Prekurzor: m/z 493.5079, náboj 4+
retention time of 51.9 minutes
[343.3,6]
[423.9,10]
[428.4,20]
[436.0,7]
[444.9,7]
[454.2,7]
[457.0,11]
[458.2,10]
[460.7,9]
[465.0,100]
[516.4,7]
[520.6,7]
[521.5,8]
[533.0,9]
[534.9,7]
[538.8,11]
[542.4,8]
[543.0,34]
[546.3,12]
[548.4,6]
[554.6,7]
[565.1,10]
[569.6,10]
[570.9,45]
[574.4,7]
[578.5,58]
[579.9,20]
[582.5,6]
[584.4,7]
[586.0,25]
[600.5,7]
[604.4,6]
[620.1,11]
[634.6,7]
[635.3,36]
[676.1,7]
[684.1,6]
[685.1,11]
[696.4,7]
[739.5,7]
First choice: DTKMKVISDKEGYESLK [firm]
Elemental formula: C85H143N21O30S
Protein: Probable mannosyl-oligosaccharide glucosidase (SPAC6G10.09, O14255)
Taxon: Schizosaccharomyces pombe
Observed mass: 1970.002 Da
Order taken from the database: D1-K3, M4-K5, D9-E11, G12-K17
Labelled peaks: y6 696.4, y9 2+ 534.9, y10 2+ 578.5, y11 2+ 635.3, y11 3+ 423.9, y14 3+ 543.0, b5 604.4

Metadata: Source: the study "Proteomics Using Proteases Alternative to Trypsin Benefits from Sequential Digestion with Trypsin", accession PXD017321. organism=Schizosaccharomyces pombe OY26. The sample: strain: oy26; material: whole cell lysate; extract: in-gel digest with AspN. Proteolysis: Asp-N. Spectra from LTQ Orbitrap Elite, fragmentation method CID. Low-resolution MS/MS; allow 0.5 m/z on fragment masses.